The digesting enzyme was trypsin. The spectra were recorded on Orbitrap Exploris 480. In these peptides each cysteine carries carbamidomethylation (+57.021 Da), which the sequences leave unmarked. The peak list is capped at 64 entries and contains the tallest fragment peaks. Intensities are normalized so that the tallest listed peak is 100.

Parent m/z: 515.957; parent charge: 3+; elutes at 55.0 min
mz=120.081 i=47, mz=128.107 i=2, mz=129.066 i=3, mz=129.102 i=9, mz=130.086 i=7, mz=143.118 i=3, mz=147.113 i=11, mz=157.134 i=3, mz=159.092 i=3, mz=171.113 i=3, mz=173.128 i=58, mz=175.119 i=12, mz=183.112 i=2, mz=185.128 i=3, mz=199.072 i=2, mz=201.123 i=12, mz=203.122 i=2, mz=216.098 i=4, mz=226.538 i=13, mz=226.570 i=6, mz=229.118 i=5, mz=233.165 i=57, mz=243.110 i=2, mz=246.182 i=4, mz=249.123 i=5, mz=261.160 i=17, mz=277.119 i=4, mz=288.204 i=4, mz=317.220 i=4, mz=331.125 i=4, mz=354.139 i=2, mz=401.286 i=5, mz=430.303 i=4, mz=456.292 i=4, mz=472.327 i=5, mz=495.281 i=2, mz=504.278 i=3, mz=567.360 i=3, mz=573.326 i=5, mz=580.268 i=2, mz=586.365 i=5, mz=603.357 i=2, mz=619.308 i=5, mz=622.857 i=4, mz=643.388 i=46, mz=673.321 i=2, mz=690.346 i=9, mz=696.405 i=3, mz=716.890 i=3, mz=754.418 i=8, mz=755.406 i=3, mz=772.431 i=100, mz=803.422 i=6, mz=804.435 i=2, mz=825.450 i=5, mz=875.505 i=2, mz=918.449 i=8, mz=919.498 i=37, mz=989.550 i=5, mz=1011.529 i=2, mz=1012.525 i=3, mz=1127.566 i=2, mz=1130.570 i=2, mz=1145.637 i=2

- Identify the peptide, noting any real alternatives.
  #1 LGMVGVNGSKFPAIR [very strong, 99%]

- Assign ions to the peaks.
  - Imm-F, 120.08
- a2, 143.12
- b2, 171.11
- y1, 175.12
- y2, 288.20
- y4, 456.29
- y9²⁺, 495.28
- y11²⁺, 573.33
- y5, 603.36
- y12²⁺, 622.86
- y14²⁺, 716.89
- y8, 875.51
- y9, 989.55
- y11, 1145.64
Probably mixed in: SLTNDWEEHLAVK (3+), giving y1 147.11, b2 201.12, y2 246.18, y3 317.22, y4 430.30, y5 567.36, y6 696.41, y7 825.45, y8 1011.53